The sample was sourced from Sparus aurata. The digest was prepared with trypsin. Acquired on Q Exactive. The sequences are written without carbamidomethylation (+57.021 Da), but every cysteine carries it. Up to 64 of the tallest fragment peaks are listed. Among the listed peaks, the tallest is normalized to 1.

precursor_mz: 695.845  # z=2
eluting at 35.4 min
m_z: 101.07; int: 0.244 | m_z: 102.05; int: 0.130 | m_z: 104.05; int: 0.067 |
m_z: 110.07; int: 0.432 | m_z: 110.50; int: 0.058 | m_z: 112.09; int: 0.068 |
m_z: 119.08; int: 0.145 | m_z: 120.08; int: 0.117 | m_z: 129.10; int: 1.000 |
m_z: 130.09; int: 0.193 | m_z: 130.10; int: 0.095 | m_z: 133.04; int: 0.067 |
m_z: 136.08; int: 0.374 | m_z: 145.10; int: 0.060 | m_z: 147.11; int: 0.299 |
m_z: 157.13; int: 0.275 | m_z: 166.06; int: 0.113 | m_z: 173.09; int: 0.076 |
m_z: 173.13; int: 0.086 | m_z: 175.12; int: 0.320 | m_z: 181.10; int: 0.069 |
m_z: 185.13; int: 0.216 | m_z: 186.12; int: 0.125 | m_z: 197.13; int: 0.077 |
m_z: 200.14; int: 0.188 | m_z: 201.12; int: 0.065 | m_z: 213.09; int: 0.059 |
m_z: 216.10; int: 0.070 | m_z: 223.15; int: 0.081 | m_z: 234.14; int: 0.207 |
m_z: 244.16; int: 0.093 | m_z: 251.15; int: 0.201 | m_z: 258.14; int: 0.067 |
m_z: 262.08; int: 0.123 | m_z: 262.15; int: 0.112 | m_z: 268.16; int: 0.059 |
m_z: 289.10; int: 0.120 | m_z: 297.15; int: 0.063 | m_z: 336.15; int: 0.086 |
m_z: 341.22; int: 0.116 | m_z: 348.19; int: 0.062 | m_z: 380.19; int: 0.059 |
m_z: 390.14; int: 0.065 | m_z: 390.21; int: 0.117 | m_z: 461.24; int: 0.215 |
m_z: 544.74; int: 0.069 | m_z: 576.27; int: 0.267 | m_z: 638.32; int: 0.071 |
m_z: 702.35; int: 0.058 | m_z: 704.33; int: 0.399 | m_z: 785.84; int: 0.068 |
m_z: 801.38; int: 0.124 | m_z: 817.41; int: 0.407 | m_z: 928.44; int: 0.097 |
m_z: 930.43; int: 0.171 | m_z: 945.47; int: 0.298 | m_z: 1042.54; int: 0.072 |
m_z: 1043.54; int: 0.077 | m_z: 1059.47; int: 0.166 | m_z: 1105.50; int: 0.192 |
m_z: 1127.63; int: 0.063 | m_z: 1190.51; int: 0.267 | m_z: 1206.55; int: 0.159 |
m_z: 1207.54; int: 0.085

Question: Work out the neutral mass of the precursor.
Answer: In daltons, 1389.675, from (m/z − 1.00728) × 2.

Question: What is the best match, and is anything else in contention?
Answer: ALTCQLQDAQSR (90%)

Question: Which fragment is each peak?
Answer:
817.41 → y7
704.33 → y6
175.12 → y1
945.47 → y8
157.13 → a2
576.27 → y5
101.07 → immonium Q
185.13 → b2
461.24 → y4
1105.50 → y9
930.43 → b8
1206.55 → y10
390.21 → y3
262.15 → y2
928.44 → y8-NH3
544.74 → y9-NH3 2+
112.09 → immonium R-NH3
133.04 → immonium C(cam)
390.14 → int TCQ
268.16 → b3-H2O

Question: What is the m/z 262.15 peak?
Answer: m/z 262.15 is identified as y2, representing the last 2 residues (SR), charge 1+.

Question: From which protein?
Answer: MORC family CW-type zinc finger 3a (morc3a, A0A671W9Z5), residues 628 to 639.

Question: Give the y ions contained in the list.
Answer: y1, y2, y3, y4, y5, y6, y7, y8, y9 and y10.

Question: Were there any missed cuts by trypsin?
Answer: There are none.